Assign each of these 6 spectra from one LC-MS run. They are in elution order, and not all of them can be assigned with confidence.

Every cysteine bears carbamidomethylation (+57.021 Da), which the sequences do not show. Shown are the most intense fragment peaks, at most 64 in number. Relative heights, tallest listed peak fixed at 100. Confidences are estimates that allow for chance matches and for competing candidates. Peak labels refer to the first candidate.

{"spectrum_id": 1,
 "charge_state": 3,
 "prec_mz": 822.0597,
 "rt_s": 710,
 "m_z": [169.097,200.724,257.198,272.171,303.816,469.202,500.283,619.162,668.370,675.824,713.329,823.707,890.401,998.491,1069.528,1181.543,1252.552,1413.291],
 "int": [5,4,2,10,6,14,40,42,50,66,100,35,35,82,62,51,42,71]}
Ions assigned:
b9: 713.329
y12: 998.491
y13: 1069.528
b15: 1181.543
y8: 668.370
b16: 1252.552
y6: 500.283
int(PAAGGD): 469.202
int(AP): 169.097
Hits:
  GGRGGDAAAPAAGGDAAAASGDAPAPAGGAK isolated at M+1 - possible, 60%
Measured neutral mass: 2463.157 Da (M+1 peak)

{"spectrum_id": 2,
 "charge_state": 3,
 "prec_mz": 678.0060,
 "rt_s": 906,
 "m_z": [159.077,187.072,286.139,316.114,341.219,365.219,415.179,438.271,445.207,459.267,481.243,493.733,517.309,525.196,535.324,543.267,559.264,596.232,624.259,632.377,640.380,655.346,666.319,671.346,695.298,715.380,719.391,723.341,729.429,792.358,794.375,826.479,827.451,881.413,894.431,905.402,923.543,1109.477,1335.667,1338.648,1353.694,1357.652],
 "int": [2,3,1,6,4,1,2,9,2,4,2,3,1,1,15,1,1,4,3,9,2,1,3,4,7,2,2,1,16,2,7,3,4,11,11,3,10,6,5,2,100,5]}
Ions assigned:
y7: 729.429
y5: 535.324
y9: 923.543
y6: 632.377
y4: 438.271
b3: 316.114
b10: 1109.477
y3: 341.219
b2: 187.072
y8: 826.479
a2: 159.077
b4: 415.179
y7^2+: 365.219
int(EEEH): 525.196
Hits:
  DAEVVEEEHAPPPPPPPPK - confident, 99%
Chemical formula: C92H138N22O30 | Explained intensity: 31% | Protein match: Uncharacterized protein (CHLRE_06g304350v5, A8IN92) | Measured neutral mass: 2030.996 Da | Cleavage: one end was not made by the enzyme

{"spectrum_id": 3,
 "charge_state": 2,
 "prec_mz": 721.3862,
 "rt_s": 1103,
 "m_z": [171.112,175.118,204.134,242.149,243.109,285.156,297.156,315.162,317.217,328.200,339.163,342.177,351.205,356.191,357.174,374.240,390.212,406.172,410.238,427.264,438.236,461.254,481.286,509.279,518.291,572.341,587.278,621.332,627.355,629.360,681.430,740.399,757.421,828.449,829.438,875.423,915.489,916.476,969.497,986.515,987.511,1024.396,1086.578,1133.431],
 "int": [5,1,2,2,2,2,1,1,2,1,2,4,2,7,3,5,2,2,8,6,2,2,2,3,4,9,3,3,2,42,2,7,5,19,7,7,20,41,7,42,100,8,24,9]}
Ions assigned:
y11: 987.511
y7: 629.360
y10: 916.476
y12: 1086.578
y6: 572.341
y11-H2O: 969.497
y9: 829.438
b4: 356.191
y8-H2O: 740.399
b2: 171.112
y4: 374.240
int(GANV): 342.177
b6-NH3: 509.279
int(GAN): 243.109
b5-NH3: 438.236
y2: 204.134
b3: 242.149
int(ANV): 285.156
y3: 317.217
b4-NH3: 339.163
a4: 328.200
Hits:
  LGANVASAQ(deam)GPTGLGK - unlikely, 15%
  LGAN(deam)VASAQGPTGLGK - unlikely, 10%
Measured neutral mass: 1440.758 Da

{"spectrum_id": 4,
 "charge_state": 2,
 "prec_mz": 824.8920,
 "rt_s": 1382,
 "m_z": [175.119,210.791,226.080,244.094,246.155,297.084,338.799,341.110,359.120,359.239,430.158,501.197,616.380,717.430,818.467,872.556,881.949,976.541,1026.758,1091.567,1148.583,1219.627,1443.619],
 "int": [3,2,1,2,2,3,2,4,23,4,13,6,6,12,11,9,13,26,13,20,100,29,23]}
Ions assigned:
y12: 1148.583
y13: 1219.627
y10: 976.541
b3: 359.120
y11: 1091.567
b4: 430.158
y7: 717.430
y8: 818.467
b5: 501.197
y6: 616.380
b3-H2O: 341.110
y3: 359.239
y1: 175.119
b2: 244.094
y2: 246.155
b2-H2O: 226.080
Hits:
  (fo)-TNDAAGDGTTTASVLAR - probable, 85%
Chemical formula: C65H109N21O29 | Explained intensity: 80% | Measured neutral mass: 1647.769 Da

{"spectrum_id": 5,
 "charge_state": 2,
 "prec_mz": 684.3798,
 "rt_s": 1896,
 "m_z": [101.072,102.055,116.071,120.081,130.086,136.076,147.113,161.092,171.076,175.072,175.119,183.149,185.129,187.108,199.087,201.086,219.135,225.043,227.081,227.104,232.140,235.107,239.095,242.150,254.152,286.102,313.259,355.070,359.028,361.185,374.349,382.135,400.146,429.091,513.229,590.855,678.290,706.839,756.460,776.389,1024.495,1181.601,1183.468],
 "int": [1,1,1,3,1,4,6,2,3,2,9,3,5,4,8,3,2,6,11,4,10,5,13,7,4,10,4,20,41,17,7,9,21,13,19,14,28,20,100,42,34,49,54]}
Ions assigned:
y7: 756.460
b3: 400.146
b4: 513.229
b2: 286.102
b3-H2O: 382.135
y1: 147.113
int(VPG): 254.152
imm E: 102.055
y1-NH3: 130.086
imm Q: 101.072
Hits:
  (fo)-EQNIVPGIKVDK - possible, 40%
Measured neutral mass: 1366.745 Da

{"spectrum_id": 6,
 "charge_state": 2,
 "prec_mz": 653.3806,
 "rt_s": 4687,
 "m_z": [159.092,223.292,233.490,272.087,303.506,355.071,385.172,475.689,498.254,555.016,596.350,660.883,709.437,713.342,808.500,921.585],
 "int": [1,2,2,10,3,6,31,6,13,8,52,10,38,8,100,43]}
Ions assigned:
y8: 808.500
y6: 596.350
y9: 921.585
y7: 709.437
b4: 385.172
b5: 498.254
b3: 272.087
Hits:
  (fo)-GADLIVIPAGVPR - unlikely, 35%
Measured neutral mass: 1304.747 Da

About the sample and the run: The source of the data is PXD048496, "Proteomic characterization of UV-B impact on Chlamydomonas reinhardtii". Biological source: Chlamydomonas reinhardtii. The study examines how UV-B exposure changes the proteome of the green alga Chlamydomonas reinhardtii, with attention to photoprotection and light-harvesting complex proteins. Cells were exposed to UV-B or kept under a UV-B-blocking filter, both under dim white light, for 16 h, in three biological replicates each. Recorded for this sample: material: cells, membrane-enriched pellet; treatment: control (UV-B blocked); time: 16 h; medium: High Salt Medium. Digestion: trypsin. For these measurements the instrument was Q Exactive HF.